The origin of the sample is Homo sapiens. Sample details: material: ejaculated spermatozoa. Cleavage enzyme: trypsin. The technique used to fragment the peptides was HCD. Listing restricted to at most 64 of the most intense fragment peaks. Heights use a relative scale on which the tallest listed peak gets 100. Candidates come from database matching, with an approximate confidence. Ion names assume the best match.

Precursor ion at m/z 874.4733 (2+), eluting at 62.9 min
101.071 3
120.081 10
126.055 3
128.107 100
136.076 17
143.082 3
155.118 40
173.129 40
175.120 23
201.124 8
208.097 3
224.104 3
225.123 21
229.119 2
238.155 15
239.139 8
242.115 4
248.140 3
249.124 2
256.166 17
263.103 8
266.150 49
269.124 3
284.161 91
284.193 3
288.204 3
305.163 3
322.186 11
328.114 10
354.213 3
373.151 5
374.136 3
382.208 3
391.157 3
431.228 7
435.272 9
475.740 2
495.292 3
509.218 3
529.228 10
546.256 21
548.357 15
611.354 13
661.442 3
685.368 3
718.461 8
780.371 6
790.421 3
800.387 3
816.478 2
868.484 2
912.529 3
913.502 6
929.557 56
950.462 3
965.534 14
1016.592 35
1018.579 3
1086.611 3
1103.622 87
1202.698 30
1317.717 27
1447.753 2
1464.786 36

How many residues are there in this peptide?
It has 15 residues.

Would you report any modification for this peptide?
Yes. On the peptide: acetylation on the N-terminus.

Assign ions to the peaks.
175.120 y1; 322.186 y2; 435.272 y3; 548.357 y4; 661.442 y5; 718.461 y6; 929.557 y8; 1016.592 y9; 1103.622 y10; 1202.698 y11; 1317.717 y12; 1464.786 y13; 284.161 b2; 431.228 b3; 546.256 b4; 305.163 y2-17; 912.529 y8-17; 1447.753 y13-17; 266.150 b2-18; 529.228 b4-17; 128.107 a1; 256.166 a2; 263.103 FD internal; 269.124 PNG internal; 382.208 PNGI internal; 495.292 PNGIL internal; 101.071 imm(Q); 120.081 imm(F)

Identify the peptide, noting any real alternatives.
  (+42.01)-LQFDVSSPNGILLFR 99%

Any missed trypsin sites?
No, none.

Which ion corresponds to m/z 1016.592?
Assignment for m/z 1016.592: y9, i.e. the last 9 residues (SPNGILLFR), charge 1+.

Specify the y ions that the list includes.
y1, y2, y3, y4, y5, y6, y8, y9, y10, y11, y12 and y13.